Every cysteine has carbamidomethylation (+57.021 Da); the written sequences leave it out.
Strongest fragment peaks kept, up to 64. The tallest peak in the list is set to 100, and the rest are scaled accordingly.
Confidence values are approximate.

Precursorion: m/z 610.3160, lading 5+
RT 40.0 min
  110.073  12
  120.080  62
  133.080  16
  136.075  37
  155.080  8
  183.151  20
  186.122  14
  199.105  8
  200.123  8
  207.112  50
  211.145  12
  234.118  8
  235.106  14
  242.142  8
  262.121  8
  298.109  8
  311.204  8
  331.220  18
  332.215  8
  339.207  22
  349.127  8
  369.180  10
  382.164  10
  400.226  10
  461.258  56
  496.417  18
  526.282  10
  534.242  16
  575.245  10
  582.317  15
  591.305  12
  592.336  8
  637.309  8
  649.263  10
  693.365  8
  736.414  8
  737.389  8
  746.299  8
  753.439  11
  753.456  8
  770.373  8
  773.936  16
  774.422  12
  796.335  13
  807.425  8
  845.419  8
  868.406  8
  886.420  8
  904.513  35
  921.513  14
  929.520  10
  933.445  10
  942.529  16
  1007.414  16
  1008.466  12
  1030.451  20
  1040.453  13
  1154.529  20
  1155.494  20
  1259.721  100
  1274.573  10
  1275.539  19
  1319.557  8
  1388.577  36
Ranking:
  AYFNSFHYPFNISTVPLQPAPLPDRR, probability 90%
Molecular formula: C144H207N37O37; Matched intensity: 49%; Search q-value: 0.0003
Peak assignments:
ion	m/z
y2	331.22
y6	753.44
y8	921.51
y8^2	461.26
y11	1259.72
y14^2	773.94
b2	235.11
b8	1030.45
b10	1274.57
y4-NH3	526.28
y6-NH3	736.41
y8-NH3	904.51
b15-NH3^2	886.42
a2	207.11
int. PL-CO	183.15
int. PL	211.15
imm(H)	110.07
imm(F)	120.08
imm(Y)	136.08

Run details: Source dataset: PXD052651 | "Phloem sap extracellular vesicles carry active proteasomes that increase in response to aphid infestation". Sampled organism(s): Cucumis melo var. momordica. Experimental condition: material: phloem sap extracellular vesicles. Enzymatic digestion was performed using trypsin. The data come from TripleTOF 5600.